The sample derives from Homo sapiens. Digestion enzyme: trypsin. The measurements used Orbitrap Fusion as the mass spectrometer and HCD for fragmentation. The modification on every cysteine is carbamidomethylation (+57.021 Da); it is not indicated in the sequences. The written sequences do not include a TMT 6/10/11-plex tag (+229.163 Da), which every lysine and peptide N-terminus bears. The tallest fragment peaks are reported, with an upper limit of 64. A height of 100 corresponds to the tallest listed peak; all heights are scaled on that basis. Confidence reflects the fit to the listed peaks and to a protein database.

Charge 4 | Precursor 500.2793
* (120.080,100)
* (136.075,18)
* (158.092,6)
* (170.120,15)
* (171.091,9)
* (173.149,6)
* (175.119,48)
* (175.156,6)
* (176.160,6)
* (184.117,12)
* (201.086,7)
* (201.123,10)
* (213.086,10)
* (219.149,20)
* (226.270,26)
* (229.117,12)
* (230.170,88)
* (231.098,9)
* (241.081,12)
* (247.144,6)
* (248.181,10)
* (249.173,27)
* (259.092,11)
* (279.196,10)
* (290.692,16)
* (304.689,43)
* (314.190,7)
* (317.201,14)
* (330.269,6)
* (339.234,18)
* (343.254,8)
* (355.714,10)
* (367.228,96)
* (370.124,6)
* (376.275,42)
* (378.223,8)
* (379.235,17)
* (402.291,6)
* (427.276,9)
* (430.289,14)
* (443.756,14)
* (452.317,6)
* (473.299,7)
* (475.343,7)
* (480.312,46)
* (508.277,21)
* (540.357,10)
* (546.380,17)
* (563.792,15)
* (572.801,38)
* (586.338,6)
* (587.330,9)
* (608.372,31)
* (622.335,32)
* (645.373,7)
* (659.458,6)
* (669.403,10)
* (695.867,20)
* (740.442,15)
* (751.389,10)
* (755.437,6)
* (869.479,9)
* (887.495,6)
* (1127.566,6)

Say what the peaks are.
120.080 imm(F); 158.092 y1-NH3; 175.119 y1; 184.117 b1++; 201.086 internal-EA; 201.123 internal-VE-CO; 219.149 internal-FV-CO; 229.117 internal-VE; 230.170 tag ion; 231.098 internal-EE-CO; 241.081 internal-EE-H2O; 247.144 internal-FV; 259.092 internal-EE; 279.196 y4++; 304.689 b3++; 314.190 y2-NH3; 339.234 a1; 367.228 b1; 378.223 b4++; 379.235 y6++; 427.276 y3-NH3; 443.756 y7++; 452.317 a2; 480.312 b2; 508.277 y8++; 540.357 y4-NH3; 563.792 y9-H2O++; 572.801 y9++; 608.372 b3; 622.335 y10++; 669.403 y5-NH3; 695.867 y11++; 740.442 y6-NH3; 751.389 y12-NH3++; 755.437 b4; 869.479 y7-NH3; 1127.566 y9-NH3

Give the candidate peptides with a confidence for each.
HLQFVEEEAELLRR
Confidence: confident, 99%
Not ruled out: none in contention

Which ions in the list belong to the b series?
b1, b2, b3 and b4.

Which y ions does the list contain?
y1, y4, y6, y7, y8, y9, y10 and y11.